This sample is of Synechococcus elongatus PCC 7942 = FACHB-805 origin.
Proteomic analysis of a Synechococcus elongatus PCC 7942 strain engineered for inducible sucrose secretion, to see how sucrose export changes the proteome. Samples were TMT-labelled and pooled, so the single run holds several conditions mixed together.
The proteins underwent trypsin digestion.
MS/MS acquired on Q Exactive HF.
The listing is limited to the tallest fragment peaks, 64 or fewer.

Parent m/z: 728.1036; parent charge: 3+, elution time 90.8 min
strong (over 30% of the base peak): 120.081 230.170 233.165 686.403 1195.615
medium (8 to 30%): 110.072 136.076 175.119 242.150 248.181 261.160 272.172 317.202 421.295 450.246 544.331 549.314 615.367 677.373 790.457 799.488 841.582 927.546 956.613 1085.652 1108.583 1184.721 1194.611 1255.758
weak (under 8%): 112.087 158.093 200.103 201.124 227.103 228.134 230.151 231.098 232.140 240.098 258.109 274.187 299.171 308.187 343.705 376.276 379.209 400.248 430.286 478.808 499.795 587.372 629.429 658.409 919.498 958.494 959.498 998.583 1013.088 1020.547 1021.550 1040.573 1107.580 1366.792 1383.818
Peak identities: 175.119 is y1 +R, 272.172 is y2 +P, 629.429 is y3 +K(+229.16), 841.582 is y5 +LV, 421.295 is y5 2+, 956.613 is y6 +D, 478.808 is y6 2+, 1085.652 is y7 +E, 1184.721 is y8 +V, 1255.758 is y9 +A, 1383.818 is y10 +Q, 317.202 is b1 +(+229.16)-S, 430.286 is b2 +I, 544.331 is b3 +N, 615.367 is b4 +A, 686.403 is b5 +A, 799.488 is b6 +I, 927.546 is b7 +Q, 998.583 is b8 +A, 158.093 is y1-NH3, 1366.792 is y10-NH3, 587.372 is a4, 658.409 is a5, 299.171 is internal INA, 112.087 is R-NH3 immonium, 230.170 is whole tag
Likeliest peptide: (+229.16)-SINAAIQAVEDLVK(+229.16)PR
Chance of being right: 0.99
Other candidates: none found
Modifications: a TMT 6/10/11-plex tag on the N-terminus and a TMT 6/10/11-plex tag on K14
Bond coverage: 14 of 15
Organism: Synechococcus elongatus
Order taken from the database: L12-V13